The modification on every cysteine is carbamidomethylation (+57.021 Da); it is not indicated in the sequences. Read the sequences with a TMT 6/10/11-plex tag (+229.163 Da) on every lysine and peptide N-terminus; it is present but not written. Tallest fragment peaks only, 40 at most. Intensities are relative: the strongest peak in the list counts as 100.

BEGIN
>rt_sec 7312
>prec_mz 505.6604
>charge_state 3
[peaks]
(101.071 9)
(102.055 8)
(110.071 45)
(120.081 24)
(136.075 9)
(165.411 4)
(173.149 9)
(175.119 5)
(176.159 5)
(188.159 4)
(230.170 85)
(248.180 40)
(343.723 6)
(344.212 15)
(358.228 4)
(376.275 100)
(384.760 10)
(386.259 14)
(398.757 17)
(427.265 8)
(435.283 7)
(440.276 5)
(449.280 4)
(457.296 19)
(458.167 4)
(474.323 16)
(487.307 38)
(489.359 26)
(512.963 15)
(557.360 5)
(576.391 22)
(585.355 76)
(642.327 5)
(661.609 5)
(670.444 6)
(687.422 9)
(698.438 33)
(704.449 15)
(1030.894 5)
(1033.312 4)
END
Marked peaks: 376.28 y(1) | 489.36 y(2) | 576.39 y(3) | 704.45 y(4) | 344.21 b(1) | 457.30 b(2) | 585.36 b(3) | 698.44 b(4) | 687.42 y(4)-17 | 343.72 y(4)-18^2 | 557.36 a(3) | 670.44 a(4) | 101.07 immonium Q | 230.17 tag ion
Candidate: NLQLIQSIK (near certain, 99%)
Mods: only the fixed ones
Molecular formula: C63[13C]8H125N15[15N]2O18
Calculated mass: 1513.9598 Da
Share of listed intensity explained: 57%
Backbone bonds with an ion: 8 of 8
From protein: E3 ubiquitin-protein ligase ZNF598 (Znf598, Q80YR4)
Location: 761-769
Neutral mass: 1513.959 Da
Order not shown by the fragments: none

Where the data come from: Sampled organism(s): Mus musculus. Experimental condition: material: primary lung fibroblasts; tmt channels: control, hypoosmotic, hyperosmotic, low temperature, high temperature (duplicates) mixed in one run. Digestion was done with trypsin. Note that the data were acquired on Q Exactive with HCD fragmentation.